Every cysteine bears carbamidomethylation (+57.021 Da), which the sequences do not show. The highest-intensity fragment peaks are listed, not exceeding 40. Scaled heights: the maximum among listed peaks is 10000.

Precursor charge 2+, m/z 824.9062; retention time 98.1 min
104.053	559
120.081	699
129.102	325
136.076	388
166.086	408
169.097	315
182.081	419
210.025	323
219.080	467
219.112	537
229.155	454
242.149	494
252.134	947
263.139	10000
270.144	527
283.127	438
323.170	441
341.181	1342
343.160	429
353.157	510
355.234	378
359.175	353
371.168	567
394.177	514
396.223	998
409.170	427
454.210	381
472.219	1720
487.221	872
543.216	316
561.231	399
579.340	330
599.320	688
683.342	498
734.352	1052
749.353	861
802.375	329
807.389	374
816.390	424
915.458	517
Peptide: SMLNDIAAVPATAMPF, 0.90
Molecular formula: C73H117N17O22S2
Calculated monoisotopic mass: 1647.8001 Da
Precursor error: -1.3 ppm
Matched intensity: 67%
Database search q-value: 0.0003
Protein: Fatty acid synthase (FASN, P49327)
Position in protein: 452-467
Order not fixed by the main ion series: S1-M2, L3-D5, I6-A8, P10-A13
Annotated peaks: 104.053 immonium M; 120.081 immonium F; 166.086 y(1); 169.097 PA internal; 219.080 b(2); 242.149 AAV internal; 252.134 PAT-H2O internal; 263.139 y(2); 270.144 PAT internal; 341.181 PATA internal; 343.160 LND internal; 355.234 IAAV internal; 359.175 MLN internal; 394.177 y(3); 472.219 PATAM internal; 561.231 b(5); 734.352 y(7); 816.390 b(8); 915.458 b(9)

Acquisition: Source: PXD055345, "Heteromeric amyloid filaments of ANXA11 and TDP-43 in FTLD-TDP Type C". The sample analysed here came from Homo sapiens. Conditions of this sample: material: prefrontal cortex, sarkosyl-insoluble filament extract; clinical group: FTLD-TDP type C; extract: sarkosyl-insoluble, chymotrypsin digest; fraction: 2. Digest: chymotrypsin. Instrument = Q Exactive Plus; fragmentation = HCD.